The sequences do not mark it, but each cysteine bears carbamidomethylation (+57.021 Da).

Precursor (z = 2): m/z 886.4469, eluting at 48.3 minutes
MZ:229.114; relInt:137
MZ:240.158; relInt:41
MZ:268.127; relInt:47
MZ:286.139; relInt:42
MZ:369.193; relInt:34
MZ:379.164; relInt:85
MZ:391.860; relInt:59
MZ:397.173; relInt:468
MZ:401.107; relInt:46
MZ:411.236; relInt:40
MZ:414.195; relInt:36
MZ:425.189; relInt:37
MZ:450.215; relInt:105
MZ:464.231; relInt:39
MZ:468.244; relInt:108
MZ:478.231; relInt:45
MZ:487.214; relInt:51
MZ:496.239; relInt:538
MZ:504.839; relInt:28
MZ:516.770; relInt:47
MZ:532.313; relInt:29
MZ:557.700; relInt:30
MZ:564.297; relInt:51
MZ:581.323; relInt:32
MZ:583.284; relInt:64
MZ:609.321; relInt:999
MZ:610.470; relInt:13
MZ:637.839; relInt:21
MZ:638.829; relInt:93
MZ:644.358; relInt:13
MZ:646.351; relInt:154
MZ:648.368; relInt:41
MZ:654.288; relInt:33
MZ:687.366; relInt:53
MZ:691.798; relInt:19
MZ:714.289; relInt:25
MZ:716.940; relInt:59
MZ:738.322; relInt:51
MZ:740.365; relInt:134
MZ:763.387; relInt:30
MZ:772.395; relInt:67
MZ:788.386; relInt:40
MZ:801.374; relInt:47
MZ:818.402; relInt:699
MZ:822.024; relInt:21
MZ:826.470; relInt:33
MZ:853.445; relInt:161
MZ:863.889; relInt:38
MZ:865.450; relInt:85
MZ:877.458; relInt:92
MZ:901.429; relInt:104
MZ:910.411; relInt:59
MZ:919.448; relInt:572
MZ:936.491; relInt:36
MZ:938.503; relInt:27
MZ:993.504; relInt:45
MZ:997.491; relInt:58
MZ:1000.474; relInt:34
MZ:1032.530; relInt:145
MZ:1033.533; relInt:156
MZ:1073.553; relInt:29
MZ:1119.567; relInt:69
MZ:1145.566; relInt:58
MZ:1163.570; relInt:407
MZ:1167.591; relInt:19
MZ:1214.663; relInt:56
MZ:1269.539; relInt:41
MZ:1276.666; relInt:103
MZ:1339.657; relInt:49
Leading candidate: [Gln->pyro-Glu]-QGVEVIMLTGDNVNTAK [0.99]
PTMs: cyclisation to pyroglutamate on the N-terminus; Elemental formula: C75H126N20O27S; Theoretical neutral mass: 1770.8822 Da; Share of listed intensity explained: 73%; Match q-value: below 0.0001; Precursor neutral mass: 1770.879 Da; Order not fixed by the main ion series: Q1-V3, G10-D11, N14-K17
Peak identities:
532.31 y_5
646.35 y_6
818.40 y_8
919.45 y_9
1032.53 y_10
516.77 y_10^2
1163.57 y_11
1276.67 y_12
638.83 y_12^2
268.13 b_3
397.17 b_4
496.24 b_5
609.32 b_6
740.37 b_7
853.45 b_8
1339.66 b_13
801.37 y_8-NH3
901.43 y_9-H2O
1145.57 y_11-H2O
379.16 b_4-H2O
478.23 b_5-H2O
936.49 b_9-H2O
993.50 b_10-H2O
468.24 a_5
286.14 internal GVE
1033.53 y_10 13C

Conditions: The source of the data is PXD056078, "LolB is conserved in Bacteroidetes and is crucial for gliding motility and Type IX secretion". The specimen is from Flavobacterium johnsoniae. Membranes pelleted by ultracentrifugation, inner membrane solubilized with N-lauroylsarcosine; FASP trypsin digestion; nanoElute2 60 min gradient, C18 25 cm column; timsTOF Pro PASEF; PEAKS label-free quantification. Digestion enzyme: trypsin. These spectra were measured on timsTOF Pro.